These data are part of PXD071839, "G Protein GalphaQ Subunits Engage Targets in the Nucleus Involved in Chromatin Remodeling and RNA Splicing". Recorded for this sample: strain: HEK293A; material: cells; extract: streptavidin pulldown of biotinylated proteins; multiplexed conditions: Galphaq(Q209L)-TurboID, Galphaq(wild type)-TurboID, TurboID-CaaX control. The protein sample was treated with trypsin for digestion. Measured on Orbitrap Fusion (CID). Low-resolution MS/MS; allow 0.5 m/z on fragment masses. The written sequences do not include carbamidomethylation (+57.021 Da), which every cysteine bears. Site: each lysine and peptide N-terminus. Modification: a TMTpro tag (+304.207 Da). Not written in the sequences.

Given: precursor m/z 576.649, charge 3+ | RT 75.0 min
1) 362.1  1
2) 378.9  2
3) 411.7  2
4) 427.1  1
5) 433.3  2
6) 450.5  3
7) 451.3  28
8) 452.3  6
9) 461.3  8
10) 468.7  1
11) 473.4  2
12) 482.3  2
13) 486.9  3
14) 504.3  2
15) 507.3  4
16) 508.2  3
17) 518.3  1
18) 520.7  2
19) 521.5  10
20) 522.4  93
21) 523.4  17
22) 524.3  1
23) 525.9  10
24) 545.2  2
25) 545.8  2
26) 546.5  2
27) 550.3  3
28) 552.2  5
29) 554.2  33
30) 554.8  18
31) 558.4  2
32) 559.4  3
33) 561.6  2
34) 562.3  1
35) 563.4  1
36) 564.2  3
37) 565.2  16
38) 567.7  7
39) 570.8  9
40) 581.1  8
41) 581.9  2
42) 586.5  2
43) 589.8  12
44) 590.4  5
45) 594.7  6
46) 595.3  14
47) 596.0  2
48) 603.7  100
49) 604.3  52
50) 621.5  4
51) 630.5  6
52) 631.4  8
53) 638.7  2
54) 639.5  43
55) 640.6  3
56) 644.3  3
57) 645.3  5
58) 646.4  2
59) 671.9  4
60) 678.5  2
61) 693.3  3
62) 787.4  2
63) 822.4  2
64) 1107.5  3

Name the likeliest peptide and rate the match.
{"CVEENNGVAK": "confident"}

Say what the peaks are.
b8^2 at 603.7, y2 at 522.4, b9^2 at 639.5, b7^2 at 554.2, y1 at 451.3, y2 isotope at 523.4, b6^2 at 525.9, prec-H2O^3 at 570.8, y1 isotope at 452.3, y3 at 621.5, b2 at 564.2, b7 at 1107.5, b3 at 693.3, y4 at 678.5, b4 at 822.4